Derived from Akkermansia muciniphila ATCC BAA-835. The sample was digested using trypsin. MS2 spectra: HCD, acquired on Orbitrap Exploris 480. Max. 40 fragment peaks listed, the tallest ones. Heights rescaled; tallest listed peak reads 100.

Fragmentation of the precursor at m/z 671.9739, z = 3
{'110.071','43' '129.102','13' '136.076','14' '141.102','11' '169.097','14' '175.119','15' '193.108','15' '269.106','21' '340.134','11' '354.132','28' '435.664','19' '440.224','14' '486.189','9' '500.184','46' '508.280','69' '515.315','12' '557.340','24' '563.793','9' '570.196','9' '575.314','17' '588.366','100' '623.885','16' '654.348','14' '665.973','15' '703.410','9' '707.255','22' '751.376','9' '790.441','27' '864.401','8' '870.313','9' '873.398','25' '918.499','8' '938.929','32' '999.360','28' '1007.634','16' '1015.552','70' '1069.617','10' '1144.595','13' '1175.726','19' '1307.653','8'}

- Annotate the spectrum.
  y1+ = 175.119; y5+ = 575.314; y6+ = 703.410; y7+ = 790.441; y8+ = 918.499; y9+ = 1015.552; y9++ = 508.280; y10+ = 1144.595; y11+ = 1307.653; y13++ = 751.376; y16++ = 938.929; b2+ = 269.106; b5+ = 570.196; b6+ = 707.255; b6++ = 354.132; b7+ = 870.313; b7++ = 435.664; b8+ = 999.360; b8++ = 500.184; y10-H2O++ = 563.793; y15-H2O++ = 864.401; parent-H2O+++ = 665.973; imm H = 110.071; imm Y = 136.076

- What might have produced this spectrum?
  * HMEDGHYEPQSKSELAR, 99%